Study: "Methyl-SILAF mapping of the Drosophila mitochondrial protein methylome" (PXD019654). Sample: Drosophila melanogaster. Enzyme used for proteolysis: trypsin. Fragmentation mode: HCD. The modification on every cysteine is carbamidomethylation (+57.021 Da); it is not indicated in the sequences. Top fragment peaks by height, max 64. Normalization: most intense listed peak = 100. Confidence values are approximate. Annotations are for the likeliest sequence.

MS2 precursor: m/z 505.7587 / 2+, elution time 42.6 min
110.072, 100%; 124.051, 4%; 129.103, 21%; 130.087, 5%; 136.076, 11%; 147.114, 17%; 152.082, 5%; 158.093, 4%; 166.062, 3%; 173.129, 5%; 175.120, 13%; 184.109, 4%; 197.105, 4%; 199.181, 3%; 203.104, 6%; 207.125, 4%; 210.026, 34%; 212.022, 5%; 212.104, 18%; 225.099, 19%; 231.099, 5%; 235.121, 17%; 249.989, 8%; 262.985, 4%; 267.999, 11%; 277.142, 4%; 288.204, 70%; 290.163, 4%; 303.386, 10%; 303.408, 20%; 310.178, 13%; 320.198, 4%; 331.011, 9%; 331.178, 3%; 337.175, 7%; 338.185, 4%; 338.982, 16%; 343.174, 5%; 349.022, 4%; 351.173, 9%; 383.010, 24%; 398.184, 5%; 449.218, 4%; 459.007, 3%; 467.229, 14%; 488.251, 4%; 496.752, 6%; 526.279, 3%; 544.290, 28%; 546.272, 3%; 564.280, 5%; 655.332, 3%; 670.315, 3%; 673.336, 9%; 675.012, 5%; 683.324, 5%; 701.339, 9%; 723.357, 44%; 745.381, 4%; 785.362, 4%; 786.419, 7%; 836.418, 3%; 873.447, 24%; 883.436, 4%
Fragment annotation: 147.114 is y1 +K, 310.178 is y2 +Y, 544.290 is y4 +PH, 673.336 is y5 +E, 337.175 is y5++, 786.419 is y6 +I, 873.447 is y7 +S, 225.099 is b2 +HS, 338.185 is b3 +I, 467.229 is b4 +E, 564.280 is b5 +P, 701.339 is b6 +H, 351.173 is b6++, 129.103 is y1-H2O, 130.087 is y1-NH3, 526.279 is y4-H2O, 655.332 is y5-H2O, 449.218 is b4-H2O, 546.272 is b5-H2O, 683.324 is b6-H2O, 197.105 is a2, 496.752 is precursor-H2O++, 207.125 is int(PH-CO), 235.121 is int(PH), 398.184 is int(PHY), 110.072 is imm. H, 136.076 is imm. Y
Call: HSIEPHYK
Conf.: secure
Mods: none; Elemental formula: C46H67N13O13; Precursor mass error: +4.7 ppm; Cleavages seen: 7 of 7; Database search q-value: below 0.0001; Protein: GEO10172p1 (mRpS18C, Q9VA81); Residues: 61-68; Order not fixed by the main ion series: none